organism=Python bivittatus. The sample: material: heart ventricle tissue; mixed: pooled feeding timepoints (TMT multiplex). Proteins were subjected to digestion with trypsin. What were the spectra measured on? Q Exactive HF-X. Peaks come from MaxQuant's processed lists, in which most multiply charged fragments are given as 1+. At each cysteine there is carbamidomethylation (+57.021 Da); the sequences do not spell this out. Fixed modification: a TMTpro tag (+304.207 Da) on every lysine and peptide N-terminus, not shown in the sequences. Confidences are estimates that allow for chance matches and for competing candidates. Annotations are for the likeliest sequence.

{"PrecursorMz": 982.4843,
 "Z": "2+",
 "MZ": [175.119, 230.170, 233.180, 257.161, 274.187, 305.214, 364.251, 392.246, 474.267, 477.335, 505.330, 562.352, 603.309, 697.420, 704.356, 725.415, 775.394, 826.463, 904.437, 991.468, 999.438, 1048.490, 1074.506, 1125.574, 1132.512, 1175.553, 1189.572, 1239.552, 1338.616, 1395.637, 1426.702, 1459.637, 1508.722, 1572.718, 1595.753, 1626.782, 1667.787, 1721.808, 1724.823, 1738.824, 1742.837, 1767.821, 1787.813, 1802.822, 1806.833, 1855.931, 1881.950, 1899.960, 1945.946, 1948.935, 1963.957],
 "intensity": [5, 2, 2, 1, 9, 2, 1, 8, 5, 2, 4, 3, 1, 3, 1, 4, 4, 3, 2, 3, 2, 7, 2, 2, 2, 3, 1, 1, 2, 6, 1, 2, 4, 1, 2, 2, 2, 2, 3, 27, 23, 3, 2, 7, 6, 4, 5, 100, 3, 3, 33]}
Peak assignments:
- 175.119: y1
- 274.187: y2
- 474.267: y4
- 603.309: y5
- 704.356: y6
- 775.394: y7
- 904.437: y8
- 991.468: y9
- 1239.552: y11
- 1459.637: y13
- 1572.718: y14
- 392.246: b1
- 505.330: b2
- 562.352: b3
- 725.415: b4
- 826.463: b5
- 1189.572: b8
- 257.161: y2-NH3
- 1074.506: y10-CH4SO
- 1175.553: y11-CH4SO
- 1338.616: y12-CH4SO
- 1395.637: y13-CH4SO
- 1508.722: y14-CH4SO
- 1125.574: b8-CH4SO
- 1426.702: b11-CH4SO
- 1626.782: b13-CH4SO
- 364.251: a1
- 477.335: a2
- 697.420: a4
- 1963.957: precursor
- 305.214: intact tag
Peptide: SLGYTM(+15.99)SEATEAEVR
Certainty: 0.99
Mods: oxidation on M6 | Chemical formula: C76[13C]7H135N19[15N]2O31S | Error: +0.6 ppm | Share of listed intensity explained: 37% | Backbone bonds with an ion: 13 of 14 | Protein: Xin actin-binding repeat-containing protein 2 (XIRP2, A0A9F2R0K0) | Order not fixed by the main ion series: A12-E13